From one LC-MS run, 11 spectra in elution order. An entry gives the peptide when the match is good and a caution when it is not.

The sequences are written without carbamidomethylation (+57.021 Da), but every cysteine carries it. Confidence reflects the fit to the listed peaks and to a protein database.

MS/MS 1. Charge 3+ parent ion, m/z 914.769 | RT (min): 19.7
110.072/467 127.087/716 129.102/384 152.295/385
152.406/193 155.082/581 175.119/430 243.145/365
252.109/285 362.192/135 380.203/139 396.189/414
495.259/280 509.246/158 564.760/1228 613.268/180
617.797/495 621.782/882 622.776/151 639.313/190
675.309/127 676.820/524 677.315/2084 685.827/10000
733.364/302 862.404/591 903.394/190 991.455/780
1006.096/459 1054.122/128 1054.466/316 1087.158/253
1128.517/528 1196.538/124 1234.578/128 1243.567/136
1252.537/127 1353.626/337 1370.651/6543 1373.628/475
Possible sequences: no peptide assigned

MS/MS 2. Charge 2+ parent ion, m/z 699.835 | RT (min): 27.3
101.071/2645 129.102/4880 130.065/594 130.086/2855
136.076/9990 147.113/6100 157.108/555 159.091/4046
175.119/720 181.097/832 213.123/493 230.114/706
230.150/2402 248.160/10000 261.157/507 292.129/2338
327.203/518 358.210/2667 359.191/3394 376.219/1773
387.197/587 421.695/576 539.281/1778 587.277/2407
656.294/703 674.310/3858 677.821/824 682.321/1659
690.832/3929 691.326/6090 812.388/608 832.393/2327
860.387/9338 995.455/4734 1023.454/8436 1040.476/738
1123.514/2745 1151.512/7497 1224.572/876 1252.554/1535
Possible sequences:
1) RTEAESWYQTK [99%]
Peak labels: 147.113: y1 | 248.160: y2 | 376.219: y3 | 539.281: y4 | 812.388: y6 | 387.197: b3 | 587.277: b5 | 674.310: b6 | 860.387: b7 | 1023.454: b8 | 1151.512: b9 | 1252.554: b10 | 129.102: y1-18 | 130.086: y1-17 | 230.150: y2-18 | 358.210: y3-18 | 359.191: y3-17 | 1123.514: y9-18 | 656.294: b6-18 | 421.695: b7-18(2+) | 832.393: a7 | 995.455: a8 | 690.832: precursor-18(2+) | 691.326: precursor-17(2+) | 230.114: internal-QT | 292.129: internal-YQ | 101.071: immonium Q | 136.076: immonium Y | 159.091: immonium W

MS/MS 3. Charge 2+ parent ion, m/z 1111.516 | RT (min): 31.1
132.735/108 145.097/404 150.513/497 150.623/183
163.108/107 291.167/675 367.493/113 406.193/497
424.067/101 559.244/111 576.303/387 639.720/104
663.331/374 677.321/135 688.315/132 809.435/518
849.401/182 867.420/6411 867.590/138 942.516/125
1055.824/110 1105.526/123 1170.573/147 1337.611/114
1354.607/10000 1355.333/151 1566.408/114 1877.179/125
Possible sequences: none found

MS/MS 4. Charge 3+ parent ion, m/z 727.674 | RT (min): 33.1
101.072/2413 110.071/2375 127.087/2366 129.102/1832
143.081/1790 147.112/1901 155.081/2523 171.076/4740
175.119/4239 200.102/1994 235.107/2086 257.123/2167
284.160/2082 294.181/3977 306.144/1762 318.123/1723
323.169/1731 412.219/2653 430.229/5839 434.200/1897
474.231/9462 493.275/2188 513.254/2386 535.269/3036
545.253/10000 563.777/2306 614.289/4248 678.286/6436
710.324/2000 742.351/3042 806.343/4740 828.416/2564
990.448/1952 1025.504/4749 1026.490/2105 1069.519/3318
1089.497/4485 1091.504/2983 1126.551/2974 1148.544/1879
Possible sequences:
1) AGVGDAAAPGEGGGGGVDGPQRDGR isolated at M+1 [25%]
Peak labels: 175.119: y1 | 614.289: y13(2+) | 1026.490: y23(2+) | 101.072: a2

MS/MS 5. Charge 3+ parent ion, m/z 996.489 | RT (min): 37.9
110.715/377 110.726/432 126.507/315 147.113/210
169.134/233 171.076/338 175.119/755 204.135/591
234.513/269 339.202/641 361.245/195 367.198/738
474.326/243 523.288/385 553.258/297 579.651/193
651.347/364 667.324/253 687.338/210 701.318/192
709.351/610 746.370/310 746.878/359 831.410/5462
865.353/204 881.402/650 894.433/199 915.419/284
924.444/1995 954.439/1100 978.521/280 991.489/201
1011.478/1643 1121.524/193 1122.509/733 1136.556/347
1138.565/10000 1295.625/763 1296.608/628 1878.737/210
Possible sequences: no peptide assigned

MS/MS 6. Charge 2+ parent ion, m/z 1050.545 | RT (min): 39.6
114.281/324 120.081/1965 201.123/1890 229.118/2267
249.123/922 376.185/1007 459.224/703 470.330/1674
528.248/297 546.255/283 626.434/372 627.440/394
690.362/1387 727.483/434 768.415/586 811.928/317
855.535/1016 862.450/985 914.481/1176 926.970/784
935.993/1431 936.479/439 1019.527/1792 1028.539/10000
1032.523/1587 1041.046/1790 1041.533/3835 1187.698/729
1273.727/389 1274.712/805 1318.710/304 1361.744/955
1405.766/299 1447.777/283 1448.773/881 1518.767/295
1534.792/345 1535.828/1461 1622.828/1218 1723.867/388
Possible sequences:
1) EVFTSSSSSSSRQ(+0.98)TRPILK isolated at M+2 [85%]
Peak labels: 470.330: y4 | 626.434: y5 | 727.483: y6 | 1273.727: y11 | 1447.777: y13 | 1534.792: y14 | 229.118: b2 | 376.185: b3 | 926.970: y17-17(2+) | 459.224: b4-18 | 546.255: b5-18 | 201.123: a2 | 1041.046: precursor-17(2+) | 120.081: immonium F | 627.440: y5 13C | 1448.773: y13 13C

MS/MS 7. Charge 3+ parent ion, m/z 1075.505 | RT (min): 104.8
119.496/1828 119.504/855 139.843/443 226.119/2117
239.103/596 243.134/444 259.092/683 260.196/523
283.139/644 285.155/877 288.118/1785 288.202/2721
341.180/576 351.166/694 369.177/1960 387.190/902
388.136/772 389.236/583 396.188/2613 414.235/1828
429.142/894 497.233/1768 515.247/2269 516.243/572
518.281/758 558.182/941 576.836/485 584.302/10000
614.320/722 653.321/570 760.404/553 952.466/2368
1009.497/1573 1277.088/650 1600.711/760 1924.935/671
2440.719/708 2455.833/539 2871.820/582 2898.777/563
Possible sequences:
1) EEEEEEEEEQLNQTLAEM(+15.99)KAQEVAELK isolated at M+3 [50%]
Peak labels: 260.196: y2 | 389.236: y3 | 259.092: b2 | 388.136: b3

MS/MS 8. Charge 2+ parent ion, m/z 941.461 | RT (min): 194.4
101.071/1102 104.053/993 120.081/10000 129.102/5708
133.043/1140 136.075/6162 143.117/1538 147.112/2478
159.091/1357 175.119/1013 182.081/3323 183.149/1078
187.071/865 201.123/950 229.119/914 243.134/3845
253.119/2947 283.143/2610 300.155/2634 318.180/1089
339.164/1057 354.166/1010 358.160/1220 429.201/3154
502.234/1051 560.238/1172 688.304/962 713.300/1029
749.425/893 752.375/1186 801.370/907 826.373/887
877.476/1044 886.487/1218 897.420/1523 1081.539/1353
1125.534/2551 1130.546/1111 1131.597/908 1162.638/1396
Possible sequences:
1) ADLEMQIESLKEELAY [99%]
Peak labels: 182.081: y1 | 253.119: y2 | 752.375: y6 | 1081.539: y9 | 187.071: b2 | 300.155: b3 | 429.201: b4 | 560.238: b5 | 688.304: b6 | 801.370: b7 | 1130.546: b10 | 897.420: y15-17(2+) | 358.160: internal-DLE | 502.234: internal-LEMQ | 101.071: immonium Q | 104.053: immonium M | 136.075: immonium Y

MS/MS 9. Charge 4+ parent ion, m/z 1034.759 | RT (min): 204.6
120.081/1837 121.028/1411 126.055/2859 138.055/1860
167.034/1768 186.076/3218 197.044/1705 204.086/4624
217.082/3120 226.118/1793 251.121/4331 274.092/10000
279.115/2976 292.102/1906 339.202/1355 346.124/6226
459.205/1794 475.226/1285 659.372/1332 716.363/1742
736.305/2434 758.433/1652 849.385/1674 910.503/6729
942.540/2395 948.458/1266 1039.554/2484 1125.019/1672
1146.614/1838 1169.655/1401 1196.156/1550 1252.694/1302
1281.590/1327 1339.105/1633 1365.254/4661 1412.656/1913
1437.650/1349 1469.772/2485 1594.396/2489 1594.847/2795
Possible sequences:
1) SLPEEINFIHSVFDAELSQLQTQVGDTSVVLSMDNNR isolated at M+3 [35%]
2) SLPEEIN(+0.98)FIHSVFDAELSQLQTQVGDTSVVLSMDNNR isolated at M+2 [10%]
The 1 Da shift has two readings: isotope or deamidation.
Peak labels, taking the likeliest candidate: 736.305: y6 | 849.385: y7 | 948.458: y8 | 120.081: immonium F

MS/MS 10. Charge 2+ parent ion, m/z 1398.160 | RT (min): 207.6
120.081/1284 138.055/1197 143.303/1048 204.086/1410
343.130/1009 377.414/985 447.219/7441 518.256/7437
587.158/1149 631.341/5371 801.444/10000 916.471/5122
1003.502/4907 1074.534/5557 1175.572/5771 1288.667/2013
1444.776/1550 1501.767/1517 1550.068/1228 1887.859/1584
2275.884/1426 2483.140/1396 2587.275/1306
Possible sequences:
1) SCYSSLHPTSSSIDLELDKPIAATSN isolated at M+2 [60%]
Peak labels: 801.444: y8 | 916.471: y9

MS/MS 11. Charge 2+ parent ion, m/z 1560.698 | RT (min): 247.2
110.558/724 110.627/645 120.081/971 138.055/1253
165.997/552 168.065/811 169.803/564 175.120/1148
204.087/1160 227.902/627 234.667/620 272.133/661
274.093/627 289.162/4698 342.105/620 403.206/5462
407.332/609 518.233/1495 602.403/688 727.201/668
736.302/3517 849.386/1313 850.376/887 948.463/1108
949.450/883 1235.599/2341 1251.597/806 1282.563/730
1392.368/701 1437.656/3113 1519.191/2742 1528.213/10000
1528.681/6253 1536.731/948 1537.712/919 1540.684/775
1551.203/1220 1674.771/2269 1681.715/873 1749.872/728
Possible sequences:
1) MFFDAELSQM(+15.99)QTHVSDTSVVLSMDNNR isolated at M+2 [45%]
2) M(+15.99)FFDAELSQMQTHVSDTSVVLSMDNNR isolated at M+2 [40%]
Positional isomers that this scan does not fully resolve.
Peak labels, taking the likeliest candidate: 175.120: y1 | 289.162: y2 | 403.206: y3 | 518.233: y4 | 736.302: y6 | 849.386: y7 | 948.463: y8 | 1235.599: y11 | 1437.656: y13 | 1536.731: y14 | 1681.715: b14 | 272.133: y2-17 | 1551.203: precursor-17(2+) | 120.081: immonium F

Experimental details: Sample: Homo sapiens. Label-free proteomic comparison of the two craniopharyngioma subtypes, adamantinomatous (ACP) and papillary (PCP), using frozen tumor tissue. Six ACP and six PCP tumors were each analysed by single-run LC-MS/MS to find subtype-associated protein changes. Experimental condition: material: tumor tissue; clinical group: papillary craniopharyngioma. Digested with trypsin. MS/MS on Q Exactive Plus, fragmentation by HCD.